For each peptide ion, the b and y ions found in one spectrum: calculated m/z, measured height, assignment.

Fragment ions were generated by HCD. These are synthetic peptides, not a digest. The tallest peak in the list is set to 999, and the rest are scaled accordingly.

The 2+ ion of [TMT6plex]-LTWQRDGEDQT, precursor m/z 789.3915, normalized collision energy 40
120.0655	110	y1
248.1241	30	y2
343.2543	999	b1
444.3019	979	b2
457.7741	180	b5^2
515.2876	370	b6^2
543.7983	50	b7^2
608.3196	310	b8^2
630.3813	460	b3
665.8331	999	b9^2
729.8624	50	b10^2
758.4398	400	b4
820.3431	70	y7
948.4017	30	y8
1134.4811	150	y9
1235.5287	180	y10
1330.6589	20	b9

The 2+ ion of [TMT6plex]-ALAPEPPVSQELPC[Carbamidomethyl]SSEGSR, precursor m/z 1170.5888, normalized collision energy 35
175.1190	40	y1
301.2073	509	b1
319.1725	130	y3
414.2914	859	b2
448.2150	20	y4
485.3285	999	b3
535.2471	30	y5
582.3813	50	b4
622.2791	40	y6
711.4238	460	b5
766.8541	20	y14^2
782.3098	20	y7
808.4766	40	b6
815.3805	340	y15^2
879.3625	340	y8
928.4282	10	y17^2
992.4466	190	y9
1004.5978	40	b8
1091.6299	20	b9
1121.4891	60	y10
1219.6884	10	b10
1249.5477	50	y11
1336.5797	140	y12
1348.7310	70	b11
1435.6482	30	y13
1461.8151	50	b12
1532.7009	140	y14
1629.7537	729	y15
1758.7963	40	y16
1855.8491	549	y17
1926.8862	110	y18

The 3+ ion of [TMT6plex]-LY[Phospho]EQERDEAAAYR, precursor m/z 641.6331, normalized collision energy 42
175.1190	999	y1
338.1823	130	y2
343.2543	340	b1
409.2194	180	y3
476.2358	210	y8^2
480.2565	270	y4
540.7571	80	y9^2
551.2936	440	y5
564.7681	90	b6^2
586.2839	360	b2
604.7864	160	y10^2
622.2815	140	b7^2
669.3077	50	y11^2
680.3362	360	y6
686.8028	240	b8^2
715.3265	290	b3
722.3214	330	b9^2
757.8399	360	b10^2
790.8225	50	y12^2
793.3585	150	b11^2
795.3632	320	y7
843.3851	350	b4
972.4277	90	b5

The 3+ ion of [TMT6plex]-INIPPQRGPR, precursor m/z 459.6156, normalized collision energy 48
175.1190	230	y1
243.1508	30	y4^2
272.1717	50	y2
329.1932	150	y3
343.2543	440	b1
355.7065	60	y6^2
404.2328	120	y7^2
457.2972	999	b2
570.3813	110	b3
710.4056	40	y6
807.4584	60	y7

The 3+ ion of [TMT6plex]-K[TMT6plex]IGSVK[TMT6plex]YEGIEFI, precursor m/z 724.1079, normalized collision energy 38
132.1019	354	y1
279.1703	644	y2
294.2177	226	b1^2
350.7597	129	b2^2
379.2704	97	b3^2
422.7865	161	b4^2
472.3207	97	b5^2
587.4281	193	b1
650.9496	322	b6^2
700.5121	64	b2
732.4813	161	b7^2
757.5336	32	b3
797.0026	483	b8^2
825.5133	999	b9^2
844.5657	64	b4
882.0554	451	b10^2
943.6341	64	b5
946.5767	870	b11^2
1020.1108	64	b12^2
1227.6823	32	y8

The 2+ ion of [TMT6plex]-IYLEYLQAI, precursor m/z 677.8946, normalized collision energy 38
132.1019	100	y1
203.1390	90	y2
343.2543	110	b1
506.3176	150	b2
619.4017	180	b3
748.4443	999	b4
911.5076	759	b5
1024.5917	180	b6
1152.6503	20	b7

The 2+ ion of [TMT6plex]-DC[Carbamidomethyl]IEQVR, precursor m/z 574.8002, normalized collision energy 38
175.1190	999	y1
274.1874	100	y2
345.1971	390	b1
402.2459	350	y3
505.2278	420	b2
531.2885	90	y4
618.3119	400	b3
644.3726	80	y5
747.3544	480	b4
804.4033	350	y6
875.4130	330	b5
974.4814	80	b6

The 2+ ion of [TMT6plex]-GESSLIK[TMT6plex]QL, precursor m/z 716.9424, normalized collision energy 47
132.1019	10	y1
260.1605	20	y2
287.1917	290	b1
416.2343	420	b2
503.2663	360	b3
587.3658	70	b7^2
590.2983	999	b4
617.4184	280	y3
651.3951	10	b8^2
703.3824	679	b5
730.5024	90	y4
816.4664	240	b6
843.5865	30	y5
930.6185	20	y6
1146.6931	30	y8

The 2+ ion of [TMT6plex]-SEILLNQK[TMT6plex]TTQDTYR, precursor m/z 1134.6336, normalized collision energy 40
175.1190	300	y1
317.2022	240	b1
338.1823	70	y2
439.2299	589	y3
446.2448	999	b2
554.2569	70	y4
559.3289	629	b3
672.4130	480	b4
682.3155	50	y5
692.9318	40	b8^2
742.3887	30	y10^2
783.3632	70	y6
785.4970	190	b5
884.4108	80	y7
899.5400	120	b6
915.5223	90	b12^2
1027.5985	50	b7
1241.6687	50	y8
1369.7273	30	y9
1483.7703	70	y10
1596.8542	70	y11
1709.9384	30	y12

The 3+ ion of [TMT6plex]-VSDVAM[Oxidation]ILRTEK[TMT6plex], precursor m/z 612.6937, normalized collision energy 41
253.1628	67	y2^2
329.2386	400	b1
376.2757	466	y1
416.2707	133	b2
438.2792	67	y5^2
494.8213	133	y6^2
505.3183	266	y2
531.2976	999	b3
568.3390	133	y7^2
606.3660	599	y3
630.3660	400	b4
653.3917	67	y9^2
701.4031	533	b5
848.4385	133	b6

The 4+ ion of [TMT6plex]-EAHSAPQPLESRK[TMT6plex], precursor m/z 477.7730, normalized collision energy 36
284.1581	509	b3^2
310.2081	210	y3^2
320.2010	10	y6^3
327.6741	390	b4^2
359.2128	120	b1
363.1926	100	b5^2
374.7294	10	y4^2
376.2757	70	y1
395.2381	50	y8^3
411.7190	20	b6^2
430.2499	380	b2
475.7483	50	b7^2
479.7978	889	y6^2
511.6055	10	b12^3
543.8271	150	y7^2
567.3088	130	b3
592.3535	999	y8^2
619.4089	30	y3
627.8720	150	y9^2
654.3409	120	b4
671.3880	150	y10^2
725.3780	100	b5
748.4515	10	y4
958.5883	200	y6

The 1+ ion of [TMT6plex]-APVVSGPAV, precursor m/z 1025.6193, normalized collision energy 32
286.1761	200	y3
301.2073	999	b1
343.1976	110	y4
398.2601	180	b2
430.2296	130	y5
497.3285	859	b3
529.2980	90	y6
596.3969	989	b4
683.4290	559	b5
725.4192	330	y8
740.4504	400	b6
837.5032	20	b7
908.5403	120	b8

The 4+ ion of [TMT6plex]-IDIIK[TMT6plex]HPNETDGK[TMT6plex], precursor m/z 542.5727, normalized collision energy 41
343.2543	100	b1
376.2757	330	y1
393.5936	40	b6^3
433.2972	739	y2
458.2812	500	b2
463.9588	60	b8^3
495.2587	40	y7^2
521.3572	999	b5^2
548.3242	440	y3
571.3653	290	b3
589.8867	480	b6^2
649.3718	300	y4
684.4493	140	b4
778.4144	160	y5
892.4573	150	y6
989.5101	50	y7

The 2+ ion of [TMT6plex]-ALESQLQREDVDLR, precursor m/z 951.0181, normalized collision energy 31
175.1190	90	y1
288.2030	999	y2
301.2073	10	b1
414.2914	10	b2
502.2984	140	y4
543.3340	30	b3
617.3253	20	y5
636.3387	10	y10^2
679.8548	50	y11^2
700.3726	20	b10^2
758.4246	20	b5
800.9181	10	y13^2
807.4202	60	b12^2
863.9623	30	b13^2
871.5087	20	b6
1155.6683	20	b8
1284.7109	30	b9
1399.7379	160	b10
1613.8333	450	b12
1726.9172	20	b13